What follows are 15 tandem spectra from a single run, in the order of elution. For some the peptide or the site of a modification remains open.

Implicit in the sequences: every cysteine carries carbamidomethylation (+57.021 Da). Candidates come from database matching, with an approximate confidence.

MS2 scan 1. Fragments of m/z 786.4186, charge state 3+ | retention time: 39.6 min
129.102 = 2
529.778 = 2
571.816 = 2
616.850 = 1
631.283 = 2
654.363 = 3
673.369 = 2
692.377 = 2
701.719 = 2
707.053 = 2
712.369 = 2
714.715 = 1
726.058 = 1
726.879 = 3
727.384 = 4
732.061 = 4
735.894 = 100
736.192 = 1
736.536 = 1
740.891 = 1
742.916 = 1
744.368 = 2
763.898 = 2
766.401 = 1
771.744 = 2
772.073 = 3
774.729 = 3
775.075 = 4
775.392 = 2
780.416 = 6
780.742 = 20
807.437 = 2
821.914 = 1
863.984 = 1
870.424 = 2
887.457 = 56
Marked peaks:
ion	m/z
y6	631.283
y7 +L	744.368
y13++	735.894
y15++ +GN[+0.9840]	821.914
b8	887.457
b10++ +VR	571.816
b13++ +VSR	742.916
b14++ +E	807.437
b15++ +L	863.984
y13-NH3++	727.384
b8-NH3	870.424
parent-H2O+++	780.416
parent-NH3+++	780.742
Ranked matches:
- SLKTREGN[+0.9840]VRVSRELPGHTGY (0.90)
Mass error: +3.9 ppm
Bond coverage: 6 of 20
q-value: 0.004
Organism: Homo sapiens

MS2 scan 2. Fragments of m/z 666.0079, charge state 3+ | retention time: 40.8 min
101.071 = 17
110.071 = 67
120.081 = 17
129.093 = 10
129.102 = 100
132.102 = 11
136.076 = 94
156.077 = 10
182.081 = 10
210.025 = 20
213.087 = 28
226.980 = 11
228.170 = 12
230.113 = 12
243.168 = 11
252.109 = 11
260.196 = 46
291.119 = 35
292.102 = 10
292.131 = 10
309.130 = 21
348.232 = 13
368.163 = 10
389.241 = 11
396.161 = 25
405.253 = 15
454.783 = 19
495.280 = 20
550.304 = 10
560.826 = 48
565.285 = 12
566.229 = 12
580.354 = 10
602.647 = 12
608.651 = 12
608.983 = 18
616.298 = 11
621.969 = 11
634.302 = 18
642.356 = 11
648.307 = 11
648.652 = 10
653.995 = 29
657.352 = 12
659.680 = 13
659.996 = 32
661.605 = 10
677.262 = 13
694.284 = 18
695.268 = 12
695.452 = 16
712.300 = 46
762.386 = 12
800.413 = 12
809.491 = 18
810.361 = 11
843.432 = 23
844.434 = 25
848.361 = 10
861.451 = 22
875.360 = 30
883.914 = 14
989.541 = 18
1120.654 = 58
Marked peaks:
ion	m/z
y1 +L	132.102
y2 +K	260.196
y6	695.452
y6++	348.232
y7 +N	809.491
y7++	405.253
y8++ +V	454.783
y10 +PD	1120.654
y10++	560.826
y11++ +Y	642.356
y16+++	608.651
b3 +GNH	309.130
b4 +S	396.161
b7 +STQ	712.300
b8 +Y	875.360
y2-NH3	243.168
b3-H2O	291.119
b3-NH3	292.102
b6-H2O	566.229
b7-H2O	694.284
b7-NH3	695.268
b15-NH3++	810.361
parent-NH3+++	659.996
internal PD	213.087
internal KV	228.170
internal TQ	230.113
internal NH	252.109
internal QY	292.131
immonium Q	101.071
immonium H	110.071
immonium Y	136.076
y16+++ M+1	608.983
Ranked matches:
- GNHSSTQYPDVNHAKVKL as its M+1 isotope (0.99)
Bond coverage: 10 of 17
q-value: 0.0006
Organism: Homo sapiens

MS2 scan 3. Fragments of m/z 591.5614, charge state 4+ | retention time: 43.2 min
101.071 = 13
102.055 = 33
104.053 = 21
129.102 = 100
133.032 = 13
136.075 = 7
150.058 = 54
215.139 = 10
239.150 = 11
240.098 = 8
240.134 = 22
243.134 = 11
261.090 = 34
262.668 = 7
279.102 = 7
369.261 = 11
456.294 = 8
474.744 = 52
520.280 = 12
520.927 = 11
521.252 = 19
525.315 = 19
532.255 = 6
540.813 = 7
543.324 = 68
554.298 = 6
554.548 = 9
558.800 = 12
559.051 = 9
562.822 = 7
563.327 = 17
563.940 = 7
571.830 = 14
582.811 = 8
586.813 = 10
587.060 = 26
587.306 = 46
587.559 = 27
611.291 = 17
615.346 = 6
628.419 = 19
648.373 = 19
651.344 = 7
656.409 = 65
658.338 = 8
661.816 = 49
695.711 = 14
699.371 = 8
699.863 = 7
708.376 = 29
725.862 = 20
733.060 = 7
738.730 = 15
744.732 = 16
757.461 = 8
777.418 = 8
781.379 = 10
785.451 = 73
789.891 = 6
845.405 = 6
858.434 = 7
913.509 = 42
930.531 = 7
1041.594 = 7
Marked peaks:
ion	m/z
y1 +M	150.058
y2 +E	279.102
y4 +KI	520.280
y5 +K	648.373
y6 +E	777.418
y8++ +GN	474.744
y9++ +D	532.255
y11++ +SA	611.291
y12++ +T	661.816
y13++ +K	725.862
y14++ +Q	789.891
b3 +RVI	369.261
b4 +S	456.294
b5 +S	543.324
b6 +I	656.409
b7 +E	785.451
b8 +Q	913.509
b9 +K	1041.594
b10++ +T	571.830
b11++ +S	615.346
b13++ +AD	708.376
b16++ +GNE	858.434
b19+++ +KKI	695.711
b20+++ +E	738.730
y2-H2O	261.090
y14-NH3++	781.379
y15-H2O++	845.405
b2-NH3	239.150
b5-H2O	525.315
b10-H2O++	562.822
b13-H2O++	699.371
b13-NH3++	699.863
a7	757.461
parent-H2O++++	587.060
parent-NH3++++	587.306
internal IE-CO	215.139
internal IE	243.134
immonium Q	101.071
immonium E	102.055
immonium M	104.053
parent-NH3++++ M+1	587.559
Ranked matches:
- RVISSIEQKTSADGNEKKIEM (0.99)
Mass error: +0.1 ppm
Bond coverage: 16 of 20
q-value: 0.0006
Organism: Homo sapiens
Cleavage: one end was not made by the enzyme

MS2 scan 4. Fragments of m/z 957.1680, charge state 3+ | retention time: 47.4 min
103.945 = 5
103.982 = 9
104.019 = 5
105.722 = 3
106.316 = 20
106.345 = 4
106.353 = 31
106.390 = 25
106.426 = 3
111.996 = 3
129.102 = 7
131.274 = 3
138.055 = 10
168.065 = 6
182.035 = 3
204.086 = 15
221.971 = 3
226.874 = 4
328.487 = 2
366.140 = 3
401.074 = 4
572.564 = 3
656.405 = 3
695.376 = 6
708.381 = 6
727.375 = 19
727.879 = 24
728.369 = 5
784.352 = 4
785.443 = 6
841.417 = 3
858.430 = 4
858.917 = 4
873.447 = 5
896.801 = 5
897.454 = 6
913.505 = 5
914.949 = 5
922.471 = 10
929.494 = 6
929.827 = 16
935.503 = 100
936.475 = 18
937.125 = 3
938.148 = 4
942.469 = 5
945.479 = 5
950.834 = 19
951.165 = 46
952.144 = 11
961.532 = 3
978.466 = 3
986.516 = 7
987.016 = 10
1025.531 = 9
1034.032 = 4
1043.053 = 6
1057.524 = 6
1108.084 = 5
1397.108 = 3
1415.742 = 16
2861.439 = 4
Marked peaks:
ion	m/z
y6	784.352
y7 +I	897.454
y8 +K	1025.531
y12++	727.375
b6	656.405
b7 +E	785.443
b8 +Q	913.505
b13	1415.742
b13++	708.381
b16++ +GNE	858.430
b17++ +K	922.471
b18++ +K	986.516
b19++ +I	1043.053
y12-CH4SO++	695.376
y18-NH3++	1034.032
b14-H2O++	727.879
b14-NH3++	728.369
parent-H2O+++	950.834
parent-NH3+++	951.165
b18++ M+1	987.016
Ranked matches:
- RVISSIEQKTSADGNEKKIEM[+15.9949]VRAY as its M+1 isotope (0.90)
Bond coverage: 8 of 24
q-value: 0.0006
Organism: Homo sapiens

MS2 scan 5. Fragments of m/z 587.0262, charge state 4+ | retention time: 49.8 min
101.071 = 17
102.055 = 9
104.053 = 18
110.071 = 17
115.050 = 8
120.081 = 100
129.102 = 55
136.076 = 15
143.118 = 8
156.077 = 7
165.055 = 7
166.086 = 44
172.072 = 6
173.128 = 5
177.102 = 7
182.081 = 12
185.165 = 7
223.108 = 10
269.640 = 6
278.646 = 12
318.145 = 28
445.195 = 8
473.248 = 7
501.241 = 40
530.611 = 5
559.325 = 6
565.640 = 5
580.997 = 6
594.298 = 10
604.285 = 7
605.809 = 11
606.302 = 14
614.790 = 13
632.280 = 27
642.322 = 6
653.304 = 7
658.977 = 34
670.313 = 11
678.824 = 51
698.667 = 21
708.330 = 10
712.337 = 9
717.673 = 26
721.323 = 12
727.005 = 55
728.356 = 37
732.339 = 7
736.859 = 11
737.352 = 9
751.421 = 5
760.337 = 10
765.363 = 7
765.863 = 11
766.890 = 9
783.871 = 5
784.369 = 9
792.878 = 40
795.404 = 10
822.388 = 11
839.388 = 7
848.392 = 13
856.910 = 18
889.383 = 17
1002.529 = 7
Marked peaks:
ion	m/z
y1 +F	166.086
y2 +G	223.108
y12++	614.790
y13++ +Q	678.824
y14++ +V	728.356
y15++ +E	792.878
y16++ +Q	856.910
b4	501.241
b5 +M	632.280
b6 +Q	760.337
b7 +E	889.383
b7++	445.195
b18+++	658.977
b20+++ +FG	727.005
y13-NH3++	670.313
y15-H2O++	783.871
y15-NH3++	784.369
y16-NH3++	848.392
a4	473.248
a5	604.285
internal GG	115.050
internal GN	172.072
immonium Q	101.071
immonium E	102.055
immonium M	104.053
immonium F	120.081
Ranked matches:
- SRQEMQEVQSSRSGRGGNFGF as its M+1 isotope (0.90)
Bond coverage: 9 of 20
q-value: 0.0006
Organism: Homo sapiens

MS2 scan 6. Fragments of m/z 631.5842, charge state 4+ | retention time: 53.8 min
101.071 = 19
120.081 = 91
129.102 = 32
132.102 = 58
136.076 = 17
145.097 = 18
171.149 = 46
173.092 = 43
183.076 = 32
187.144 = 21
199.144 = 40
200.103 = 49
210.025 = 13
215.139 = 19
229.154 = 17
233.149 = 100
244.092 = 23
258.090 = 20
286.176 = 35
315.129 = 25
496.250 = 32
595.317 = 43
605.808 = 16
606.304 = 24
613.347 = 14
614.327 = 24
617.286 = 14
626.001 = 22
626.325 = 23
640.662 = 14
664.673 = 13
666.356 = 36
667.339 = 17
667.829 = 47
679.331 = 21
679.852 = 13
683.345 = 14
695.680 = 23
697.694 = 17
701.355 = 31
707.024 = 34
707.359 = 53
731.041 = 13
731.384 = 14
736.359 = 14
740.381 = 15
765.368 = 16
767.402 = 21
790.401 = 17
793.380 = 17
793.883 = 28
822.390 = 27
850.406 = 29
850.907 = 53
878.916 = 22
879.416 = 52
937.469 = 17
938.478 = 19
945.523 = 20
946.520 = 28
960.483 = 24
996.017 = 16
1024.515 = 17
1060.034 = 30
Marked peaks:
ion	m/z
y1 +L	132.102
y2 +T	233.149
b2 +AQ	200.103
b3 +D	315.129
b18++	960.483
b18+++	640.662
b19++ +Q	1024.515
b19+++	683.345
b20++ +A	1060.034
b20+++	707.024
y2-H2O	215.139
y3-H2O	286.176
b2-NH3	183.076
internal DGA	244.092
immonium Q	101.071
b20+++ M+1	707.359
Ranked matches:
- AQDGAHVVVSSRKQQNVDQAVATL as its M+2 isotope (0.90)
Bond coverage: 7 of 23
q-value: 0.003
Organism: Homo sapiens

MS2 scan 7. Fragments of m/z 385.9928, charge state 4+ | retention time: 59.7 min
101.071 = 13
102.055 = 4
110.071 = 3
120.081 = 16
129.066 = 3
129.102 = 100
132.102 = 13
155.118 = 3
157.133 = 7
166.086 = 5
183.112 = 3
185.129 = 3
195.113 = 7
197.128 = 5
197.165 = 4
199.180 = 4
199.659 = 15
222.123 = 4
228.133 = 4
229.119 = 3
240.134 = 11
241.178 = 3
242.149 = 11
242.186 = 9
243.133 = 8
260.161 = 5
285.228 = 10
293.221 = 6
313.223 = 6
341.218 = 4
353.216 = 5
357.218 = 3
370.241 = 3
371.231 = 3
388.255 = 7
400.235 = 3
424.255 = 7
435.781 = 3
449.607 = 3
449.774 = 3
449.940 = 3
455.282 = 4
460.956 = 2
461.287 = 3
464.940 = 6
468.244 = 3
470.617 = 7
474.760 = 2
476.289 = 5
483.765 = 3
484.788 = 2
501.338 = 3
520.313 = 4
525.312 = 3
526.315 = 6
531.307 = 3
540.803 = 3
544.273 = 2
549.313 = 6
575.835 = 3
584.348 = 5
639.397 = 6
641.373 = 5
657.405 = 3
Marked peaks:
ion	m/z
y1 +L	132.102
y2 +Q	260.161
y3 +K	388.255
y4 +I	501.338
y12+++	476.289
b2 +LK	242.186
b3 +A	313.223
b9++	520.313
y2-H2O	242.149
y2-NH3	243.133
y3-H2O	370.241
y3-NH3	371.231
y8-H2O++	484.788
y9-NH3++	549.313
y11-NH3++	641.373
a3	285.228
immonium Q	101.071
immonium E	102.055
Ranked matches:
- LKALQEKVEIKQL as its M+1 isotope (0.99)
Bond coverage: 7 of 12
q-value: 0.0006
Organism: Homo sapiens

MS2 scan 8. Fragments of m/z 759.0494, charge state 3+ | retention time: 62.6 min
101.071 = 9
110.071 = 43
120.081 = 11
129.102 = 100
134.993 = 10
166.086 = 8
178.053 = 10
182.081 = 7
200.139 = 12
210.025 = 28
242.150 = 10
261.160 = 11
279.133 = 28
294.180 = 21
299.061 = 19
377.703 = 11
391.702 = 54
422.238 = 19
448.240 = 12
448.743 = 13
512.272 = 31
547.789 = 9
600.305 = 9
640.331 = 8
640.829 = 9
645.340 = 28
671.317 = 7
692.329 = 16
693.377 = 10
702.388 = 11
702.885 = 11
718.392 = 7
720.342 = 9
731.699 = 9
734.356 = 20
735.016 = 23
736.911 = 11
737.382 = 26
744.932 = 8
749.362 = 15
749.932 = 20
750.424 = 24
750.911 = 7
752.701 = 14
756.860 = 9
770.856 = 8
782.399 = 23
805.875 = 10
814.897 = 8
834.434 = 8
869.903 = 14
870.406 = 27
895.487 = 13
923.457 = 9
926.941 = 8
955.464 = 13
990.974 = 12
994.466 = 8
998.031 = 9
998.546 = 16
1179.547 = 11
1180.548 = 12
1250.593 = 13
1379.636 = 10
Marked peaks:
ion	m/z
y1 +F	166.086
y2 +K	294.180
y4 +GA	422.238
y8	834.434
y9 +C	994.466
y11 +GQ	1179.547
y12 +A	1250.593
y15++ +HIQ	814.897
b5	645.340
b6 +H	782.399
b6++	391.702
b7 +I	895.487
b7++	448.240
b8++ +Q	512.272
b9++ +A	547.789
b11++ +GQ	640.331
b12++ +C	720.342
b14++ +GN	805.875
b15++ +Q	869.903
b6-CH4SO	718.392
parent-NH3+++	752.701
internal IGA	242.150
immonium Q	101.071
immonium H	110.071
immonium F	120.081
b7++ M+1	448.743
b11++ M+1	640.829
b15++ M+1	870.406
y11 M+1	1180.548
Ranked matches:
- M[+15.9949]REIVHIQAGQCGNQIGAKF as its M+2 isotope (0.50)
- M[+15.9949]REIVHLQAGQCGNQIGAKF as its M+2 isotope (0.50)

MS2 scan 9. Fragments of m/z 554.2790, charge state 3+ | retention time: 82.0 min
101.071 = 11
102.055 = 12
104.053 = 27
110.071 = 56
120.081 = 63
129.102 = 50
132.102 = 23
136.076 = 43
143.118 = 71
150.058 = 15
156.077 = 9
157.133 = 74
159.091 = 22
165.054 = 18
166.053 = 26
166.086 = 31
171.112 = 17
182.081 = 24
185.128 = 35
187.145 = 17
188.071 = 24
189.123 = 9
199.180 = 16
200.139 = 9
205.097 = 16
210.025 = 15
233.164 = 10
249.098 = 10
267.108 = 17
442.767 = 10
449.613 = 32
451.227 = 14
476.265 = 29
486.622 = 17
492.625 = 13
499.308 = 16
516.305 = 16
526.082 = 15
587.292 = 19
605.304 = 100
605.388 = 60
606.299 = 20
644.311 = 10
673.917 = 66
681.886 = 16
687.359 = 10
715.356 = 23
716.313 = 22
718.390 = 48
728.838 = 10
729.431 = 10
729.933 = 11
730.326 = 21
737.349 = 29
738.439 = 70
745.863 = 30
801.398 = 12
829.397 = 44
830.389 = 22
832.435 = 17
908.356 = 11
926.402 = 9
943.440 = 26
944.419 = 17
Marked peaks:
ion	m/z
y1 +L	132.102
y2 +G	189.123
y4 +RM	476.265
y5 +E	605.304
y6 +L	718.390
y7 +N	832.435
y13++	745.863
b2 +GL	171.112
b5 +ERM	587.292
b6 +G	644.311
b7 +A	715.356
b8 +N	829.397
b9 +N	943.440
y13-NH3++	737.349
a2	143.118
a7	687.359
a8	801.398
immonium E	102.055
immonium M	104.053
Ranked matches:
- GLERMGANNLERMGL (0.99)
Mass error: -2.0 ppm
Bond coverage: 10 of 14
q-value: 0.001
Organism: Homo sapiens
Cleavage: one end was not made by the enzyme

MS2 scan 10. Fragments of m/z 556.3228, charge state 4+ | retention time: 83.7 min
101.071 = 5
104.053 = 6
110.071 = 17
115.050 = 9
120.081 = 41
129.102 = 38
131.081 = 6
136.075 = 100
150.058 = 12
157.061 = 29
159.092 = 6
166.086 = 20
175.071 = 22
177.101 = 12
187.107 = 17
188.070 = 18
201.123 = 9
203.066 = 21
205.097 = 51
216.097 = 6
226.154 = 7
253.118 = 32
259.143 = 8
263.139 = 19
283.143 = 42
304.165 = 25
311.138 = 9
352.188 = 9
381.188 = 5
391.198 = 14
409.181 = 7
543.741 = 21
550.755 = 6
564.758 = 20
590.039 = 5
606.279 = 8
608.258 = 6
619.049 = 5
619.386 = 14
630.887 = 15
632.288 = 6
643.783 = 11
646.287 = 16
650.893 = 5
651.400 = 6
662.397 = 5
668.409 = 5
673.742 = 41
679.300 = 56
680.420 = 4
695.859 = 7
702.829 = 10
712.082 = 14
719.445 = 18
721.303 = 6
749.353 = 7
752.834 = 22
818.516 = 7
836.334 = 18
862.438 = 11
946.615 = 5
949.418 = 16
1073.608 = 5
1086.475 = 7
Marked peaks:
ion	m/z
y1 +F	166.086
y2 +S	253.118
y6	719.445
y7 +V	818.516
y8 +K	946.615
y11++ +SQV	630.887
y12++ +V	680.420
y17+++	619.386
y18+++ +Y	673.742
y19+++ +D	712.082
b2 +SD	203.066
b7	749.353
b8 +I	862.438
a2	175.071
immonium Q	101.071
immonium F	120.081
immonium Y	136.075
Ranked matches:
- SDYIRGGIVSQVKVPKKISF as its M+1 isotope (0.99)
Bond coverage: 11 of 19
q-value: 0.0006
Organism: Homo sapiens

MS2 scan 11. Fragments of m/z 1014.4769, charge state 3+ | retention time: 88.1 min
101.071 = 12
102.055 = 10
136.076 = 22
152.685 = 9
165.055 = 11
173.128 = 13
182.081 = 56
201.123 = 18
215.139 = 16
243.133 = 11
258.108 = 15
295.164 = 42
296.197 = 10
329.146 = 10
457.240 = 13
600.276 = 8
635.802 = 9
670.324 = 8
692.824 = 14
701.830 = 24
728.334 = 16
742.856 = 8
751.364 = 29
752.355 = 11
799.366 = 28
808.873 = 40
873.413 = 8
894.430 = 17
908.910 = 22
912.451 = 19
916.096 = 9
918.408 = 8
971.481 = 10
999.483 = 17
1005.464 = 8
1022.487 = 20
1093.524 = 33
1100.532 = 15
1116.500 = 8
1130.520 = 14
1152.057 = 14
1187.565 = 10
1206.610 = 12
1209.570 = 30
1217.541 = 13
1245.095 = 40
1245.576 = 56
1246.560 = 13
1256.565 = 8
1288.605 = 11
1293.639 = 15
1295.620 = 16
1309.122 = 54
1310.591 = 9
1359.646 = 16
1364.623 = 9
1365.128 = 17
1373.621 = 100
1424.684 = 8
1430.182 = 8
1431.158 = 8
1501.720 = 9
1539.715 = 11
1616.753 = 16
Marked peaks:
ion	m/z
y1 +Y	182.081
y2 +L	295.164
y7	894.430
y8 +Q	1022.487
y9 +A	1093.524
y10 +L	1206.610
y11 +S	1293.639
y12 +M	1424.684
y13 +D	1539.715
y22++	1256.565
b2 +IS	201.123
b9	971.481
b10 +E	1100.532
b11 +S	1187.565
b12 +T	1288.605
b13++ +N	701.830
b14 +V	1501.720
b14++	751.364
b15 +D	1616.753
b15++	808.873
b21++	1152.057
b22++ +D	1209.570
b23++ +A	1245.095
b24++ +Q	1309.122
b25++ +E	1373.621
b26++ +L	1430.182
y8-NH3	1005.464
b3-H2O	296.197
b12-H2O++	635.802
b13-H2O++	692.824
b14-NH3++	742.856
b17-H2O++	908.910
b25-H2O++	1364.623
b25-NH3++	1365.128
a2	173.128
internal EL-CO	215.139
internal EL	243.133
internal QE	258.108
internal NVD	329.146
immonium Q	101.071
immonium E	102.055
immonium Y	136.076
Ranked matches:
- ISLSQGNRDESTNVDMSLAQRDAQELY as its M+1 isotope (0.99)
Bond coverage: 20 of 26
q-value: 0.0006
Organism: Homo sapiens

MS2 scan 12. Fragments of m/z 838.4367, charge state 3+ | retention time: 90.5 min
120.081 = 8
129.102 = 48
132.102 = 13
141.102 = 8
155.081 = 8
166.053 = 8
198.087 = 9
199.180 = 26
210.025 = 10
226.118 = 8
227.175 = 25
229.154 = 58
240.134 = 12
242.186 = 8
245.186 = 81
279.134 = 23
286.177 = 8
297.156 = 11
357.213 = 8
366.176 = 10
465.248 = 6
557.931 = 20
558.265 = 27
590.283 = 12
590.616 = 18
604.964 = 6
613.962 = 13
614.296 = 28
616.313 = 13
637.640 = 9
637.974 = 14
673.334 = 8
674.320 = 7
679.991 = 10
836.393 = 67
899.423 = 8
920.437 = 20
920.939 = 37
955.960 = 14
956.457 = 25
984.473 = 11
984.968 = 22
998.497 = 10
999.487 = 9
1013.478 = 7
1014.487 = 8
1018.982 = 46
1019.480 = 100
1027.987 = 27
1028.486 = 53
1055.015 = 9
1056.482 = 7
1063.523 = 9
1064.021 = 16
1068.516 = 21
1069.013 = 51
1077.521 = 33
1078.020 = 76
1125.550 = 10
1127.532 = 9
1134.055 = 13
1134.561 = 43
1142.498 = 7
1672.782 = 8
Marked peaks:
ion	m/z
y1 +L	132.102
y2 +L	245.186
b2 +LK	242.186
b3 +D	357.213
b5 +CV	616.313
b6 +G	673.334
b8 +PE	899.423
b9 +V	998.497
b10 +E	1127.532
b15++	836.393
b17++ +PA	920.437
b18++ +A	955.960
b19++ +G	984.473
b20++ +S	1027.987
b21++ +V	1077.521
b22++ +I	1134.055
y2-H2O	227.175
b20-H2O++	1018.982
b20-NH3++	1019.480
b21-H2O++	1068.516
b21-NH3++	1069.013
b22-NH3++	1125.550
internal GP	155.081
internal PAA	240.134
internal PAAG	297.156
b17++ M+1	920.939
b18++ M+1	956.457
b19++ M+1	984.968
b20++ M+1	1028.486
b21++ M+1	1078.020
b22++ M+1	1134.561
Ranked matches:
- LKDCVGPEVEKACANPAAGSVILL as its M+2 isotope (0.99)
Bond coverage: 15 of 23
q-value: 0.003
Organism: Homo sapiens

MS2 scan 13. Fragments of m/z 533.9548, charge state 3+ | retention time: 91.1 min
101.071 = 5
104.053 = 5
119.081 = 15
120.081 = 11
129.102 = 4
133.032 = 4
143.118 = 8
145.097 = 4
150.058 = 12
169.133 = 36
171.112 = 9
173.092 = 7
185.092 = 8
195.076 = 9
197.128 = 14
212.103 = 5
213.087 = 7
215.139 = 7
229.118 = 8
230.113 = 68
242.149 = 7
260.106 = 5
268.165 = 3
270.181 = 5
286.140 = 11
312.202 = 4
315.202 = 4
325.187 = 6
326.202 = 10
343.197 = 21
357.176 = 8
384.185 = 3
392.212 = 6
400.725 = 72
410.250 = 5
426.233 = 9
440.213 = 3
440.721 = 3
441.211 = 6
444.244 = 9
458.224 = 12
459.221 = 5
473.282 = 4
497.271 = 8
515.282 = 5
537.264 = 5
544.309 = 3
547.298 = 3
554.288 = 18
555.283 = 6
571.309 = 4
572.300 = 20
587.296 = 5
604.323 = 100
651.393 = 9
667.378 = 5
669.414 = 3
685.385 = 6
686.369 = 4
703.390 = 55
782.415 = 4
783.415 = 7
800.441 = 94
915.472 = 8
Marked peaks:
ion	m/z
y1 +M	150.058
y4 +RIQ	547.298
y5 +G	604.323
y6 +V	703.390
y7 +P	800.441
y7++	400.725
y8 +D	915.472
b2 +TQ	230.113
b3 +I	343.197
b4 +T	444.244
b5 +A	515.282
b6 +G	572.300
b7 +L	685.385
y2-H2O	260.106
y5-NH3	587.296
y6-NH3	686.369
y7-NH3	783.415
y7-NH3++	392.212
b2-H2O	212.103
b2-NH3	213.087
b3-H2O	325.187
b4-H2O	426.233
b5-H2O	497.271
b6-H2O	554.288
b7-H2O	667.378
a3	315.202
a6	544.309
internal GL-CO	143.118
internal TA-CO	145.097
internal PV-CO	169.133
internal GL	171.112
internal TA	173.092
internal PV	197.128
internal IT	215.139
internal LD	229.118
internal QI	242.149
internal GLD	286.140
internal AGLD	357.176
internal PVGR	410.250
internal PVGRIQ	651.393
immonium Q	101.071
immonium M	104.053
Ranked matches:
- TQITAGLDPVGRIQM (0.99)
Mass error: -1.5 ppm
Bond coverage: 11 of 14
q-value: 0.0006
Organism: Homo sapiens
Cleavage: one end was not made by the enzyme

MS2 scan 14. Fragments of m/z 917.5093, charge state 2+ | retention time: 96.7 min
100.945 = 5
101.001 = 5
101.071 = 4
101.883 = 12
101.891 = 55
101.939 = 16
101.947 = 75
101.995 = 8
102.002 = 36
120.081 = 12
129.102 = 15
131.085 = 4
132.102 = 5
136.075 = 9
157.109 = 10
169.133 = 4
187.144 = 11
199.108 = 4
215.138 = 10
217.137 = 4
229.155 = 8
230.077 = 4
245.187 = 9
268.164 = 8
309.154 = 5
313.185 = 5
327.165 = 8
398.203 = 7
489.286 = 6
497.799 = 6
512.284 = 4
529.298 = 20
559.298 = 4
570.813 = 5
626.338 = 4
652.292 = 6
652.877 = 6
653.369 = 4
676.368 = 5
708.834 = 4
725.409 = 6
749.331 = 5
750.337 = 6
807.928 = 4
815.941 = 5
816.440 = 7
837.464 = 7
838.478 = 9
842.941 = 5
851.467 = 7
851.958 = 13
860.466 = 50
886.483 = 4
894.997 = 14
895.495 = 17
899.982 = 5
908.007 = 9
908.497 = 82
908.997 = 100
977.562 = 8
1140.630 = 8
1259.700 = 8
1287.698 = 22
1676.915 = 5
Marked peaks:
ion	m/z
y1 +L	132.102
y5	529.298
y6 +F	676.368
y15	1676.915
b5	512.284
b6 +N	626.338
b7 +V	725.409
b8 +I	838.478
b9++ +R	497.799
b11++ +YF	652.877
b14++ +PTQ	815.941
b15++ +A	851.467
y3-H2O	313.185
b9-NH3	977.562
b9-NH3++	489.286
b10-NH3	1140.630
b10-NH3++	570.813
b11-NH3	1287.698
b15-NH3++	842.941
parent-H2O++	908.007
parent-NH3++	908.497
internal PTQ-H2O	309.154
internal PTQ	327.165
internal PTQA	398.203
immonium Q	101.071
immonium F	120.081
immonium Y	136.075
b14++ M+1	816.440
parent-NH3++ M+1	908.997
Ranked matches:
- RGNLANVIRYFPTQAL as its M+1 isotope (0.99)
Bond coverage: 10 of 15
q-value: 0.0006

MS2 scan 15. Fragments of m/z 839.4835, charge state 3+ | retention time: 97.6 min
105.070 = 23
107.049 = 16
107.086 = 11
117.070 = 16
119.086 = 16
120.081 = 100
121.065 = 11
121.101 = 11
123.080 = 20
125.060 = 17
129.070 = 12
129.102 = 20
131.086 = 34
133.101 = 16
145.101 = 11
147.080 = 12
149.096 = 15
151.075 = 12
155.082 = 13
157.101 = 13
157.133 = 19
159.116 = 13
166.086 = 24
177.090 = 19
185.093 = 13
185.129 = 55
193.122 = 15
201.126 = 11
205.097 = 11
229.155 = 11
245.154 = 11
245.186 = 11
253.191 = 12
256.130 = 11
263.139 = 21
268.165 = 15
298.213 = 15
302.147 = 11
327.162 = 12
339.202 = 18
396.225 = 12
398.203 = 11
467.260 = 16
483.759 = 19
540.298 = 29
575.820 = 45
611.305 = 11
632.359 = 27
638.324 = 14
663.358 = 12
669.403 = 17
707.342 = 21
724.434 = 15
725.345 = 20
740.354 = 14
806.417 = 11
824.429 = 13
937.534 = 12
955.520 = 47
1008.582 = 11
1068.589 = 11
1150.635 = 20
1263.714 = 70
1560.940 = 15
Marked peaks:
ion	m/z
y2 +LL	245.186
b2 +AI	185.129
b14	1150.635
b14++	575.820
b15 +I	1263.714
b15++	632.359
y17-H2O	1560.940
a2	157.133
internal PSA	256.130
internal IPG	268.165
internal IAI	298.213
internal AIPG	339.202
internal PGLAG	396.225
internal PSAAA	398.203
internal PGLAGA	467.260
Ranked matches:
- AIPSAAAAAAAAGRIAIPGLAGAGNSVLL as its M+1 isotope (0.60)

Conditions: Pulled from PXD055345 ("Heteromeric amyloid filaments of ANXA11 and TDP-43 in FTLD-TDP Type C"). The origin of the sample is Homo sapiens. Recorded for this sample: material: prefrontal cortex, sarkosyl-insoluble filament extract; clinical group: FTLD-TDP type C; extract: sarkosyl-insoluble, chymotrypsin digest; fraction: 4. For digestion, chymotrypsin was used. Fragmentation by HCD; spectra measured on Q Exactive Plus.